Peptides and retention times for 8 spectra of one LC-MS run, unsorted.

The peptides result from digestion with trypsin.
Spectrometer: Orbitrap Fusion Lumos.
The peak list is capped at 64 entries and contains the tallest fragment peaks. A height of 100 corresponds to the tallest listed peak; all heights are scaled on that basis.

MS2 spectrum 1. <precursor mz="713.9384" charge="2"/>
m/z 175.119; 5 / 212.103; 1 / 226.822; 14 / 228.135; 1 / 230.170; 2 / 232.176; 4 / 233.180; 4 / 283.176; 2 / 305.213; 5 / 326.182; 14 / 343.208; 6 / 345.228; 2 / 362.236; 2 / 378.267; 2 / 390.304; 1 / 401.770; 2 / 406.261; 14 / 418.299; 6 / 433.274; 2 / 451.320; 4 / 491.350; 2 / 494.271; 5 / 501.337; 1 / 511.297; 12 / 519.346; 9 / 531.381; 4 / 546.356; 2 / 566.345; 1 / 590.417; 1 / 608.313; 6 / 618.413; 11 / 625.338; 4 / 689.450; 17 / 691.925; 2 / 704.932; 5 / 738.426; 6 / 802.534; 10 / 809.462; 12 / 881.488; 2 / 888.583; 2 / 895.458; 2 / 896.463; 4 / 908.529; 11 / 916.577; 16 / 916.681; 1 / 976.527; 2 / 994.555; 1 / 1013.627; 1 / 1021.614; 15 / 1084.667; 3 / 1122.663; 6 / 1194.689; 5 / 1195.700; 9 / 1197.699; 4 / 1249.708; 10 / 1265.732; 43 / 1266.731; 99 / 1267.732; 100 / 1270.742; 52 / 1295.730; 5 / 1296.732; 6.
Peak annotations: 175.119 = y1 +R; 343.208 = y3 +PA; 511.297 = y5 +PA; 625.338 = y6 +N; 738.426 = y7 +L; 809.462 = y8 +A; 908.529 = y9 +V; 1021.614 = y10 +I; 406.261 = b1 +[+304.2071]-T; 519.346 = b2 +I; 618.413 = b3 +V; 689.450 = b4 +A; 802.534 = b5 +L; 916.577 = b6 +N; 1013.627 = b7 +P; 1084.667 = b8 +A; 326.182 = y3-NH3; 494.271 = y5-NH3; 608.313 = y6-NH3; 501.337 = b2-H2O; 378.267 = a1; 491.350 = a2; 590.417 = a3; 888.583 = a6; 704.932 = precursor-H2O 2+; 305.213 = whole tag
Likeliest peptide: [+304.2071]-TIVALNPAPAR (99%)
RT (min): 60.1

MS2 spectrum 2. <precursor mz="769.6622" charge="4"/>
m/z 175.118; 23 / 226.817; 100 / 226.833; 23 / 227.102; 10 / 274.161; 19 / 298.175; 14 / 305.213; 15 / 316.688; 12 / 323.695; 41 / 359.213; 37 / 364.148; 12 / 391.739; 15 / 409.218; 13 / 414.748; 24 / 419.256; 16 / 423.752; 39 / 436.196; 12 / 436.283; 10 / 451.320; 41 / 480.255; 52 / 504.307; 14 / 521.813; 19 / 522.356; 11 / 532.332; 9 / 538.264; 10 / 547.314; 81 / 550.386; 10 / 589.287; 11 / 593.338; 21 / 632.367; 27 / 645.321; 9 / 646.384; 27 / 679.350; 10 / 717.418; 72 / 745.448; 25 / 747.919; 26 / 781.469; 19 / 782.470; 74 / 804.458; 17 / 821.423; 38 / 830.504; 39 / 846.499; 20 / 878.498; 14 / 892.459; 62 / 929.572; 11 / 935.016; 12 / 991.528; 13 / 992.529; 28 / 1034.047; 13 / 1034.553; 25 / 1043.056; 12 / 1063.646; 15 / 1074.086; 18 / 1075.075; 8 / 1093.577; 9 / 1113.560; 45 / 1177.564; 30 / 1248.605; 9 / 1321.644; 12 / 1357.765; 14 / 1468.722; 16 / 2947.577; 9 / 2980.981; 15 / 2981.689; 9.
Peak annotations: 175.118 = y1 +R; 409.218 = y3 +YA; 480.255 = y4 +A; 593.338 = y5 +I; 821.423 = y7 +NN; 892.459 = y8 +A; 991.528 = y9 +V; 1321.644 = y12 +NDT; 1468.722 = y13 +F; 419.256 = b1 +[+304.2071]-N; 547.314 = b2 +Q; 646.384 = b3 +V; 717.418 = b4 +A; 830.504 = b5 +L; 929.572 = b6 +V; 1357.765 = b10; 747.919 = b11 2+ +H; 804.458 = b12 2+ +L; 935.016 = b14 2+ +FN; 992.529 = b15 2+ +D; 1043.056 = b16 2+ +T; 1034.047 = b16-H2O 2+; 305.213 = whole tag; 1034.553 = b16-H2O 2+ iso1
Likeliest peptide: [+304.2071]-NQVALVSQNVHLFNDTVANNIAYAR (99%)
RT (min): 82.2

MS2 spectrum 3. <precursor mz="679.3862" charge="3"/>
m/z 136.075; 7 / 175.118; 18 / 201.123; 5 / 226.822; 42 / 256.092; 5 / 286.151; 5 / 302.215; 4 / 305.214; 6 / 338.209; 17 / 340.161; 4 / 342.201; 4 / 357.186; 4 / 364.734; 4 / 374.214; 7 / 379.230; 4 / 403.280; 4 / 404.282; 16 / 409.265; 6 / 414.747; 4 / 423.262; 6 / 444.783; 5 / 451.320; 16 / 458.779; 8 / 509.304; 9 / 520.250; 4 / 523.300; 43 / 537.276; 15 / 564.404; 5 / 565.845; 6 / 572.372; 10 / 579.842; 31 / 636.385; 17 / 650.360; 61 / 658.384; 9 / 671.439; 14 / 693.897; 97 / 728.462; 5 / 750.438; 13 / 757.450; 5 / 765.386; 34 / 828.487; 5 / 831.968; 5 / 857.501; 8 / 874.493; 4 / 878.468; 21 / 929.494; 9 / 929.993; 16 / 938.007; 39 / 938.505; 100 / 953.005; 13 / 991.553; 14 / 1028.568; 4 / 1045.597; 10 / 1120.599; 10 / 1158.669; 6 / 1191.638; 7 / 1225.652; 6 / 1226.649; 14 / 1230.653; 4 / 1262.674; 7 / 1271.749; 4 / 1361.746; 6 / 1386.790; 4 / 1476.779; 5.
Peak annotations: 175.118 = y1 +R; 374.214 = y3 +AQ; 537.276 = y4 +Y; 650.360 = y5 +I; 765.386 = y6 +D; 878.468 = y7 +L; 991.553 = y8 +L; 1120.599 = y9 +E; 1191.638 = y10 +A; 1262.674 = y11 +A; 1361.746 = y12 +V; 1476.779 = y13 +D; 404.282 = b1 +[+304.2071]-V; 338.209 = b3 2+ +RD; 423.262 = b5 2+ +VA; 458.779 = b6 2+ +A; 1045.597 = b7 +E; 523.300 = b7 2+; 1158.669 = b8 +L; 579.842 = b8 2+; 1271.749 = b9 +L; 636.385 = b9 2+; 1386.790 = b10 +D; 693.897 = b10 2+; 750.438 = b11 2+ +I; 831.968 = b12 2+ +Y; 286.151 = y2-NH3; 357.186 = y3-NH3; 520.250 = y4-NH3; 658.384 = b3-NH3; 757.450 = b4-NH3; 379.230 = b4-NH3 2+; 828.487 = b5-NH3; 414.747 = b5-NH3 2+; 1028.568 = b7-NH3; 342.201 = internal LLD; 136.075 = imm. Y; 305.214 = whole tag
Likeliest peptide: [+304.2071]-VRDVAAELLDIYAQR (99%)
RT (min): 86.8

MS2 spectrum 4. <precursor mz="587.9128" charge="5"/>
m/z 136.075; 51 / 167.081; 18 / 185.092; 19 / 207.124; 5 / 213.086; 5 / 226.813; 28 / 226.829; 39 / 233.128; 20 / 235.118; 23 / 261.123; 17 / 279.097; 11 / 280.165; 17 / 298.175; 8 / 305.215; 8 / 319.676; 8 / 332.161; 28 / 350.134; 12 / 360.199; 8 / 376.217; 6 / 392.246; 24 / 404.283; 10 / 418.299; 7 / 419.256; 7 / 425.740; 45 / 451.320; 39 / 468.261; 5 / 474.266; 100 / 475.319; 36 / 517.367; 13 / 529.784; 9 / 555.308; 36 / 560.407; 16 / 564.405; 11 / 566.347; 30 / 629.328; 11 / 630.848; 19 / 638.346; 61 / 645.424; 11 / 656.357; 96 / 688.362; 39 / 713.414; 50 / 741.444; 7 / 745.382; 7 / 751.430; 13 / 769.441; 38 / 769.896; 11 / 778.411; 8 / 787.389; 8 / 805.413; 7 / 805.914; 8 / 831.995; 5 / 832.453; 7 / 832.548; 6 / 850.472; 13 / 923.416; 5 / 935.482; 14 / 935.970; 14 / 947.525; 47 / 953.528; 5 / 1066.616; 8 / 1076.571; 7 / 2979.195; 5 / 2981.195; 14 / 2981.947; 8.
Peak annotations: 451.320 = y1 +K[+304.2071]; 566.347 = y2 +D; 713.414 = y3 +F; 850.472 = y4 +H; 425.740 = y4 2+; 947.525 = y5 +P; 474.266 = y5 2+; 1076.571 = y6 +E; 630.848 = y8 2+ +AL; 688.362 = y9 2+ +D; 769.896 = y10 2+ +Y; 805.413 = y11 2+ +A; 392.246 = b1 +[+304.2071]-S; 555.308 = b2 +Y; 656.357 = b3 +T; 769.441 = b4 +L; 953.528 = b6 +PS; 1066.616 = b7 +L; 529.784 = y6-H2O 2+; 638.346 = b3-H2O; 751.430 = b4-H2O; 741.444 = a4; 167.081 = internal PS-H2O; 185.092 = internal PS; 207.124 = internal PH-CO; 233.128 = internal PY-CO; 235.118 = internal PH; 261.123 = internal PY; 279.097 = internal YD; 280.165 = internal LPS-H2O; 298.175 = internal LPS; 332.161 = internal PYA; 350.134 = internal AYD; 629.328 = internal PSLPYA; 136.075 = imm. Y; 305.215 = whole tag; 805.914 = y11 2+ iso1
Likeliest peptide: [+304.2071]-SYTLPSLPYAYDALEPHFDK[+304.2071] (99%)
RT (min): 86.5

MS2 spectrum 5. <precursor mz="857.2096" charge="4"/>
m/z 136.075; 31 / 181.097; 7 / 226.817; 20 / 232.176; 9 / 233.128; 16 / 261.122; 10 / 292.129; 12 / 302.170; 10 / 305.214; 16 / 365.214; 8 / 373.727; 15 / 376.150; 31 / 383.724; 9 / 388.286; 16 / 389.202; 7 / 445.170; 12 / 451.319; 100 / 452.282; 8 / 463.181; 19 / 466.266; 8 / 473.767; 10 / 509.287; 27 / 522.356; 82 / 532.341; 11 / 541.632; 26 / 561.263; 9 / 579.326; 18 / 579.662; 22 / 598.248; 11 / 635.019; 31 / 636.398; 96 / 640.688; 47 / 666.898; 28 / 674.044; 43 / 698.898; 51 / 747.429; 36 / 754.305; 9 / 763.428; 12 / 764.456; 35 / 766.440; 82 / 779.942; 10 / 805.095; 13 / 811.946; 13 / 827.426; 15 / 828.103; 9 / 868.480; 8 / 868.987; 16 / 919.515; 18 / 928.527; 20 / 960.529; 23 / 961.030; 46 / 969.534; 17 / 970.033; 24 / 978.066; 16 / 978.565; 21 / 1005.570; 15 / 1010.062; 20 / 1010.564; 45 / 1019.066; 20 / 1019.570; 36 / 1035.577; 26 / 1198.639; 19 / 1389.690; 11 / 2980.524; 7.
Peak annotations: 451.319 = y1 +K[+304.2071]; 522.356 = y2 +A; 636.398 = y3 +N; 764.456 = y4 +Q; 1389.690 = y9; 452.282 = b1 +[+304.2071]-F; 827.426 = b4 +IM[+15.9949]D; 698.898 = b6 2+ +K[+304.2071]H; 466.266 = b6 3+; 747.429 = b7 2+ +P; 811.946 = b8 2+ +E; 541.632 = b8 3+; 868.480 = b9 2+ +I; 579.326 = b9 3+; 969.534 = b11 2+ +TT; 1019.066 = b12 2+ +V; 763.428 = b4-CH4SO; 960.529 = b11-H2O 2+; 1010.062 = b12-H2O 2+; 233.128 = internal PY-CO; 261.122 = internal PY; 292.129 = internal YQ; 302.170 = internal TTV; 376.150 = internal IM[+15.9949]D; 463.181 = internal PYDS; 754.305 = internal PYDSYQ; 136.075 = imm. Y; 305.214 = whole tag; 579.662 = b9 3+ iso1; 868.987 = b9 2+ iso1; 961.030 = b11-H2O 2+ iso1; 970.033 = b11 2+ iso1; 1010.564 = b12-H2O 2+ iso1; 1019.570 = b12 2+ iso1
Likeliest peptide: [+304.2071]-FIM[+15.9949]DK[+304.2071]HPEITTVPYDSYQNAK[+304.2071] (99%)
RT (min): 66.8

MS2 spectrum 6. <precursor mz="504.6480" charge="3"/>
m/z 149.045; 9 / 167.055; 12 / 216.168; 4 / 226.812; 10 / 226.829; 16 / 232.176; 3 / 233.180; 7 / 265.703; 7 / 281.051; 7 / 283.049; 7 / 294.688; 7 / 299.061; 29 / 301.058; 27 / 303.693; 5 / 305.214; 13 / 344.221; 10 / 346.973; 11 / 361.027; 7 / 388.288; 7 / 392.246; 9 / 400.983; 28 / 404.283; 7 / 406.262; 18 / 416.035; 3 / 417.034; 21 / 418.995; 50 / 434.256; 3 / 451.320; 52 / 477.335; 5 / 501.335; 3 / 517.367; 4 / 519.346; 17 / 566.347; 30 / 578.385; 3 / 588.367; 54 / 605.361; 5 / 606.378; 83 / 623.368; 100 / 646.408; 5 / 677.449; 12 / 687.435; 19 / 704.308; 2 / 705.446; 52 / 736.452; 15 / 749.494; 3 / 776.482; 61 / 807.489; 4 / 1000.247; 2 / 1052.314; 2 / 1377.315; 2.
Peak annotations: 451.320 = y1 +K[+304.2071]; 566.347 = y2 +D; 623.368 = y3 +G; 736.452 = y4 +I; 807.489 = y5 +A; 406.262 = b1 +[+304.2071]-T; 519.346 = b2 +L; 606.378 = b3 +S; 705.446 = b4 +V; 776.482 = b5 +A; 605.361 = y3-H2O; 501.335 = b2-H2O; 588.367 = b3-H2O; 687.435 = b4-H2O; 578.385 = a3; 677.449 = a4; 305.214 = whole tag
Likeliest peptide: [+304.2071]-TLSVAIGDK[+304.2071] (99%)
RT (min): 65.3

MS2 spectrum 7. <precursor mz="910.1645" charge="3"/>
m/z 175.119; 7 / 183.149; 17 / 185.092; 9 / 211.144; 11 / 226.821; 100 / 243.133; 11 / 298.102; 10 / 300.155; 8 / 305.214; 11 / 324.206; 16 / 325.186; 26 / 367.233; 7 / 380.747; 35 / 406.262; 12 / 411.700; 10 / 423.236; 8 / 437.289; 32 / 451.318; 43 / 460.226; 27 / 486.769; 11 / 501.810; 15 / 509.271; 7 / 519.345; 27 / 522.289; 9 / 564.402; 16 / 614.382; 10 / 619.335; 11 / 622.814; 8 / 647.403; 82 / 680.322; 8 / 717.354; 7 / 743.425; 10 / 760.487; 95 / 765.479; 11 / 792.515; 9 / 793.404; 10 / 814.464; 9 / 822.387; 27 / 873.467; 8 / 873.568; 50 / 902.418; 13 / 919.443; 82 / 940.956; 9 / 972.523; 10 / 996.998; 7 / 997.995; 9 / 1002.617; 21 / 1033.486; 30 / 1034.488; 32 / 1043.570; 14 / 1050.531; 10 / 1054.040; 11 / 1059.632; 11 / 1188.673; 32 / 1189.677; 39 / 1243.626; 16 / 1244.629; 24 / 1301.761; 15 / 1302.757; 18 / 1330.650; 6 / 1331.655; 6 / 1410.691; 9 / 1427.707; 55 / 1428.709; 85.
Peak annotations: 175.119 = y1 +R; 822.387 = y7; 411.700 = y7 2+; 919.443 = y8 +P; 460.226 = y8 2+; 1033.486 = y9 +N; 1243.626 = y11 +PI; 1330.650 = y12 +S; 1427.707 = y13 +P; 406.262 = b1 +[+304.2071]-T; 519.345 = b2 +I; 647.403 = b3 +Q; 760.487 = b4 +L; 873.568 = b5 +L; 1002.617 = b6 +E; 1059.632 = b7 +G; 1188.673 = b8 +E; 1301.761 = b9 +L; 902.418 = y8-NH3; 1410.691 = y13-NH3; 183.149 = internal LP-CO; 185.092 = internal PS; 211.144 = internal LP; 243.133 = internal LE; 300.155 = internal LEG; 325.186 = internal PIN; 509.271 = internal PSPIN; 305.214 = whole tag; 1034.488 = y9 iso1; 1189.677 = b8 iso1; 1244.629 = y11 iso1; 1302.757 = b9 iso1; 1331.655 = y12 iso1; 1428.709 = y13 iso1
Likeliest peptide: [+304.2071]-TIQLLEGELPSPINPPSGC[+57.0215]VFR (90%)
RT (min): 88.4

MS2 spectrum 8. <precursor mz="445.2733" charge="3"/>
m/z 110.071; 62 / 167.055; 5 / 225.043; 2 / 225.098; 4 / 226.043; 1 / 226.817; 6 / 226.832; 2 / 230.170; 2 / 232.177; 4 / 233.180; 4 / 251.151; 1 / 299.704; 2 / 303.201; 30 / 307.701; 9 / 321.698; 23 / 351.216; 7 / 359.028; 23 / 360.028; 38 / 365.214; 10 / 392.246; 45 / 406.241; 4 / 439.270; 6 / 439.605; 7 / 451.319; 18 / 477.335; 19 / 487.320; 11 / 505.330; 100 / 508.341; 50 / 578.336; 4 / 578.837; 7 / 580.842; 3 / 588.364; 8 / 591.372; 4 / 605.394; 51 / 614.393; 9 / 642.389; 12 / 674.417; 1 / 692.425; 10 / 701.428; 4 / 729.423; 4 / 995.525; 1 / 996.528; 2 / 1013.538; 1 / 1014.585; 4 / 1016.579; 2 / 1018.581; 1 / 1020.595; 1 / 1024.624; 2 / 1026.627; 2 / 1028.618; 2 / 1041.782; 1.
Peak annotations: 451.319 = y1 +K[+304.2071]; 508.341 = y2 +G; 605.394 = y3 +P; 303.201 = y3 2+; 692.425 = y4 +S; 392.246 = b1 +[+304.2071]-S; 505.330 = b2 +L; 642.389 = b3 +H; 321.698 = b3 2+; 729.423 = b4 +S; 365.214 = b4 2+; 588.364 = y3-NH3; 674.417 = y4-H2O; 406.241 = y5-H2O 2+; 487.320 = b2-H2O; 477.335 = a2; 614.393 = a3; 701.428 = a4; 439.270 = precursor-H2O 3+; 225.098 = internal HS; 251.151 = internal LH; 110.071 = imm. H; 439.605 = precursor-H2O 3+ iso1
Likeliest peptide: [+304.2071]-SLHSPGK[+304.2071] (99%)
RT (min): 36.6